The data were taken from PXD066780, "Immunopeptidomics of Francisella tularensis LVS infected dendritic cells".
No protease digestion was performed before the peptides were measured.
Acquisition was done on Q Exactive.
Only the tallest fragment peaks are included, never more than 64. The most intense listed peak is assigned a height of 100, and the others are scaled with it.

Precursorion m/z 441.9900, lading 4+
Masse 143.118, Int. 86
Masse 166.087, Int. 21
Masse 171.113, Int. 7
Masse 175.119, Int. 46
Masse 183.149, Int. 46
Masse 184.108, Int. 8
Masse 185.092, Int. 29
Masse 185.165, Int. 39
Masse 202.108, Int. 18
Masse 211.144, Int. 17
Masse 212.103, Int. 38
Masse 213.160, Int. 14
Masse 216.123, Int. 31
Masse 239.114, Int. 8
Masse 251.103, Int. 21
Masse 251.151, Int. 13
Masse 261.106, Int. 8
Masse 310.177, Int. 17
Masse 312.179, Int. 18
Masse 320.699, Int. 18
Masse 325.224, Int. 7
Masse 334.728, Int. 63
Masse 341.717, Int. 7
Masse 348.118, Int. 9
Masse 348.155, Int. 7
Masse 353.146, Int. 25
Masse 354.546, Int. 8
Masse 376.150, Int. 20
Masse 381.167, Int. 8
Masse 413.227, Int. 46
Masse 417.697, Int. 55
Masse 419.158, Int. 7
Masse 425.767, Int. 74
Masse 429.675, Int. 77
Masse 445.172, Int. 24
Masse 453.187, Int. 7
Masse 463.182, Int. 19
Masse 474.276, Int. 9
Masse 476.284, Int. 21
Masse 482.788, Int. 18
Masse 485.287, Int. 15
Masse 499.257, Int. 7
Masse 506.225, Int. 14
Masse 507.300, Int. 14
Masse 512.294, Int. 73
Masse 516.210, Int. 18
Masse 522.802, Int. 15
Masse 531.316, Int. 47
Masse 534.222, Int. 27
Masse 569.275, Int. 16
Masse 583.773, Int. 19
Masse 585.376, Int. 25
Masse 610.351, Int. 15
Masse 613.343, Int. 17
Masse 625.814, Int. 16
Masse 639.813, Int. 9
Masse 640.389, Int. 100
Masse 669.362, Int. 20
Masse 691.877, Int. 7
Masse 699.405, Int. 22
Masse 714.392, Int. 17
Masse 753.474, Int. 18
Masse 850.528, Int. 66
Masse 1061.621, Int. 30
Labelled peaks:
175.119  y1
312.179  y2
413.227  y3
512.294  y4
640.389  y5
320.699  y5^2+
753.474  y6
850.528  y7
425.767  y7^2+
482.788  y8^2+
1061.621  y9
531.316  y9^2+
354.546  y9^3+
610.351  y11^2+
691.877  y12^2+
171.113  b2
474.276  y8-NH3^2+
522.802  y9-NH3^2+
143.118  a2
183.149  internal LP-CO
184.108  internal PN-CO
211.144  internal LP
212.103  internal PN
239.114  internal TH
251.103  internal YS
376.150  internal PDY
463.182  internal PDYS
534.222  internal PDYSA
Call: GLPDYSAPNPIKVTHR, probability 99%
Calculated mass: 1763.9319 Da | Precursor mass error: -0.6 ppm | Bond coverage: 12 of 15 | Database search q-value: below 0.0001 | Taxon: Mus musculus | Neutral mass: 1763.931 Da | Order not fixed by the main ion series: G1-L2, P3-D4, S6-A7